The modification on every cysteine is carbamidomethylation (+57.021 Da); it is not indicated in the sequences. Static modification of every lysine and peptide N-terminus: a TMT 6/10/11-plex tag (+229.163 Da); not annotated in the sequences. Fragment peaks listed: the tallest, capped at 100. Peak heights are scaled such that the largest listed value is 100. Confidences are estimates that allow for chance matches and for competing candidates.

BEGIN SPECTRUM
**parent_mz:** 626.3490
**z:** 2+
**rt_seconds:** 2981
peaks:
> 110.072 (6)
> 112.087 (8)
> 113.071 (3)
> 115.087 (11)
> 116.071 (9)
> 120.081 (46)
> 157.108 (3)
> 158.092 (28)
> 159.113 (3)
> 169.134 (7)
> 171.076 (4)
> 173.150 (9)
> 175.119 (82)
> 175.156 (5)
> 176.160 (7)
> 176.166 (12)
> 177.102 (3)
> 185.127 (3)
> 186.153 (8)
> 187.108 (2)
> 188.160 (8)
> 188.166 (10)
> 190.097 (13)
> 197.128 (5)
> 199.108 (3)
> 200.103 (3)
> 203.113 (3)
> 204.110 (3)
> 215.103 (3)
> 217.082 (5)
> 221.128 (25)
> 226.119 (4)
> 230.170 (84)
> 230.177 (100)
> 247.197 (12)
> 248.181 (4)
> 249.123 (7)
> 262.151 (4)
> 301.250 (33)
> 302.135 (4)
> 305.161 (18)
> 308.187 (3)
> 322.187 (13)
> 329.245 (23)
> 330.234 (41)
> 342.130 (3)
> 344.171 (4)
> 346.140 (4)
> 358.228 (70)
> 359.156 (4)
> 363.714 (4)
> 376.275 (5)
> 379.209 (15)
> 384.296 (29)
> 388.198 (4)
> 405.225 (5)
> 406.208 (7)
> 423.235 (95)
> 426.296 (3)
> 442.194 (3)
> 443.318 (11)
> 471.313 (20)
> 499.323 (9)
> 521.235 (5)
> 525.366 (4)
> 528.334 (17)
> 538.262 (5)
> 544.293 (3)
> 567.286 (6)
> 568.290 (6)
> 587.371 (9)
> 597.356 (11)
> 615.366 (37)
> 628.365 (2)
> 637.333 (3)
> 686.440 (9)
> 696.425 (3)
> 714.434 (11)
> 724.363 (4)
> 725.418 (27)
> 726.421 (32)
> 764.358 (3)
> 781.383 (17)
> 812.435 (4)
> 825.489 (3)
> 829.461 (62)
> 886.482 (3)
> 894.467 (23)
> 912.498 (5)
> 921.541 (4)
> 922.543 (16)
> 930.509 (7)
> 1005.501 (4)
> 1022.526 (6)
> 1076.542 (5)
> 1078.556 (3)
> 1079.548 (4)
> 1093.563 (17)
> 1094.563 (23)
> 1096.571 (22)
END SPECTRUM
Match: QIGSVDTFR
Certainty: 99%
Modified residues: only the fixed ones
Precursor error: +1.0 ppm
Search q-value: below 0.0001
Protein match: Sialidase-1 (NEU1, Q99519)
Position in protein: 70-78
Organism: Homo sapiens
Neutral mass: 1250.683 Da
Order taken from the database: none
Assigned peaks: imm(R-NH3) at 112.087; imm(F) at 120.081; y1-H2O at 157.108; y1-NH3 at 158.092; SV-CO internal at 159.113; y1 at 175.119; SV internal at 187.108; VD internal at 215.103; DT internal at 217.082; TF-CO internal at 221.128; intact tag at 230.170; TF internal at 249.123; SVD internal at 302.135; y2-NH3 at 305.161; y2 at 322.187; a1 at 330.234; b1 at 358.228; GSVD internal at 359.156; y3-H2O at 405.225; y3-NH3 at 406.208; y3 at 423.235; a2 at 443.318; b2 at 471.313; y4-NH3 at 521.235; b3 at 528.334; y4 at 538.262; a4 at 587.371; b4-H2O at 597.356; b4 at 615.366; y5 at 637.333; a5 at 686.440; b5-H2O at 696.425; b5 at 714.434; y6 at 724.363; y7-NH3 at 764.358; y7 at 781.383; b6-NH3 at 812.435; b6 at 829.461; y8 at 894.467; b7-H2O at 912.498; b7 at 930.509

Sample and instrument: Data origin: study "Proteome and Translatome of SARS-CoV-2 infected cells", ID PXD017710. This one is from Homo sapiens. Human cells were infected with SARS-CoV-2 and their proteome and translatome were profiled at 2, 6, 10 and 24 hours after infection. Samples were multiplexed with TMT labelling, with a bridge channel of control sample, and the pooled multiplex was fractionated by high-pH reversed-phase chromatography. Sample conditions: run type: fraction series; material: cells; fraction: 4. Enzyme: trypsin. MS2 spectra: HCD, acquired on Q Exactive HF.